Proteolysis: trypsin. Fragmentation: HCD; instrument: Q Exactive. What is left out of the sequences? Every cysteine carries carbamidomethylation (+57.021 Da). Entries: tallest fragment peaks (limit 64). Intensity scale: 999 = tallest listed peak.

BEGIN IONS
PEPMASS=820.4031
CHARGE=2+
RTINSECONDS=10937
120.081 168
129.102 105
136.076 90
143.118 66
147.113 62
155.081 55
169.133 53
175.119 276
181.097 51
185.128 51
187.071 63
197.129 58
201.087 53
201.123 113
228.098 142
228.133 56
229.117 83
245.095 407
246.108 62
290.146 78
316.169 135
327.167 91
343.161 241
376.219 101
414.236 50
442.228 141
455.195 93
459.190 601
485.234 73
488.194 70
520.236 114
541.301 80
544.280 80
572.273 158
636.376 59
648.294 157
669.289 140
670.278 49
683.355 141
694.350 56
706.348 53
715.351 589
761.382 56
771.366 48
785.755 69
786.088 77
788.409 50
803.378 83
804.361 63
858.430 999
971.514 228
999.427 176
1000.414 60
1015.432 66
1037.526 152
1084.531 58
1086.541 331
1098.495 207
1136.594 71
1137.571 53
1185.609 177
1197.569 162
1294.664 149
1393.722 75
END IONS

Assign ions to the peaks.
175.119 = y1; 290.146 = y2; 520.236 = y4; 648.294 = y6; 761.382 = y7; 858.430 = y8; 971.514 = y9; 1086.541 = y10; 1185.609 = y11; 715.351 = y13^2; 455.195 = b4; 669.289 = b6; 683.355 = y13-64^2; 706.348 = y13-18^2; 788.409 = parent-64^2; 459.190 = int(PM(ox)VD); 572.273 = int(PM(ox)VDL)

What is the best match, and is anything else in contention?
(pyro)-QVPM(ox)VDLPLGATEDR
Certainty: 99%

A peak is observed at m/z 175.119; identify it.
m/z 175.119 corresponds to y1, i.e. the last residue (R), charge 1+.

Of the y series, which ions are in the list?
y1, y2, y4, y6, y7, y8, y9, y10, y11 and y13.

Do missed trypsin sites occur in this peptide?
No missed cleavages.

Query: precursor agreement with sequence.
A theoretical m/z of 820.4034 puts the error at -0.4 ppm.